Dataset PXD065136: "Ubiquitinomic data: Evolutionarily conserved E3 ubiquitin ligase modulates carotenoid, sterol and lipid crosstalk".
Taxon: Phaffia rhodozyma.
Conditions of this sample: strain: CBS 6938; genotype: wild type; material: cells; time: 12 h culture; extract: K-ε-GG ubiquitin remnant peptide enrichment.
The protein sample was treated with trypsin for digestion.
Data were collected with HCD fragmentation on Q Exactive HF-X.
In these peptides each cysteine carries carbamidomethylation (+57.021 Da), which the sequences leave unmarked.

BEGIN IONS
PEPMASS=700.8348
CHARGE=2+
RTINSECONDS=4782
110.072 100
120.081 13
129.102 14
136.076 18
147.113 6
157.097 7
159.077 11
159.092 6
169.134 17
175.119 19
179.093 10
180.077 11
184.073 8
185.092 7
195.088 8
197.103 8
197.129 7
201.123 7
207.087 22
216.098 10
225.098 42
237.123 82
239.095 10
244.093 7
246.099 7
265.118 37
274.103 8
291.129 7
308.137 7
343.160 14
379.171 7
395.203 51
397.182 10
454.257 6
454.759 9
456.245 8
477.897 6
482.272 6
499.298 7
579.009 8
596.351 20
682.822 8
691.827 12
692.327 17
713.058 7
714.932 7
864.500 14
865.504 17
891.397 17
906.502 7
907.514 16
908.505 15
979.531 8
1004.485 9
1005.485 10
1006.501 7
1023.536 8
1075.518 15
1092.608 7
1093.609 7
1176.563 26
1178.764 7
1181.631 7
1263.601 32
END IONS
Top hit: HSTALSFFDGYR
Confidence: high, 99%
Competing matches: n/a
PTMs: none
Monoisotopic mass: 1399.6521 Da
Explained intensity: 47%
Cleavages seen: 7 of 11
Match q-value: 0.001
Protein: 6-phosphogluconate dehydrogenase, decarboxylating (A0A0F7SL06)
Protein positions: 425-436
Measured neutral mass: 1399.655 Da
Cleavage: one end was not made by the enzyme
Order taken from the database: S6-D9, G10-Y11
Peak identities:
| m/z | ion |
|---|---|
| 175.119 | y1 |
| 395.203 | y3 |
| 891.397 | y7 |
| 1004.485 | y8 |
| 1075.518 | y9 |
| 1176.563 | y10 |
| 1263.601 | y11 |
| 225.098 | b2 |
| 397.182 | b4 |
| 207.087 | b2-H2O |
| 308.137 | b3-H2O |
| 379.171 | b4-H2O |
| 197.103 | a2 |
| 691.827 | precursor-H2O++ |
| 201.123 | LS internal |
| 110.072 | H immonium |
| 120.081 | F immonium |
| 136.076 | Y immonium |
| 692.327 | precursor-H2O++ 13C |
| 1005.485 | y8 13C |